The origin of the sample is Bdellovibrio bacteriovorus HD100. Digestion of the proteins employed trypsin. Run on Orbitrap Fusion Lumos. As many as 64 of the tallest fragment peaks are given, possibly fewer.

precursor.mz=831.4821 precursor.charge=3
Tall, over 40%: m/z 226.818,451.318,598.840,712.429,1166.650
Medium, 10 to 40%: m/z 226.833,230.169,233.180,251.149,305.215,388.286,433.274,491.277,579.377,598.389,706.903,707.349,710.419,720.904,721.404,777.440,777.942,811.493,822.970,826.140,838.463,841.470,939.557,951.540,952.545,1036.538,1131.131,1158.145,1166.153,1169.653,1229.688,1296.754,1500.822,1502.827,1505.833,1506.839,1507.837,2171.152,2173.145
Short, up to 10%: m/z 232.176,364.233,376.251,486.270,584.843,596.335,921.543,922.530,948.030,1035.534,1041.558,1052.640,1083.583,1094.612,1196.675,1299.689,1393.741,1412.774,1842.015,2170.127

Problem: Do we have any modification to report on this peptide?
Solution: Yes, record a TMTpro tag on the N-terminus, a TMTpro tag on K6 and a TMTpro tag on K14.

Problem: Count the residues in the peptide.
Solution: 14 residues in total.

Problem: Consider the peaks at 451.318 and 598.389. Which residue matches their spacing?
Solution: They sit 147.071 apart, and that matches phenylalanine (F) (residue mass 147.068).

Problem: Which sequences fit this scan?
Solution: (tmtpro)-ADSEGK(tmtpro)PFIQVNFK(tmtpro)
Reliability: high
Also possible: nothing close

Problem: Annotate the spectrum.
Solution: {"305.215": "cleaved tag", "376.251": "b1", "451.318": "y1", "486.270": "int(PFIQ)", "491.277": "b2", "598.389": "y2", "598.840": "b6²⁺", "707.349": "b4", "712.429": "y3", "720.904": "b8²⁺", "721.404": "b8²⁺ isotope", "777.440": "b9²⁺", "777.942": "b9²⁺ isotope", "811.493": "y4", "841.470": "b10²⁺", "922.530": "y5-NH3", "939.557": "y5", "948.030": "b12²⁺", "1052.640": "y6", "1196.675": "b6", "1296.754": "y8"}

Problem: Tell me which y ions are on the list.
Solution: y1, y2, y3, y4, y5, y6 and y8.

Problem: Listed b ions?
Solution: b1, b2, b4, b6, b8, b9, b10 and b12.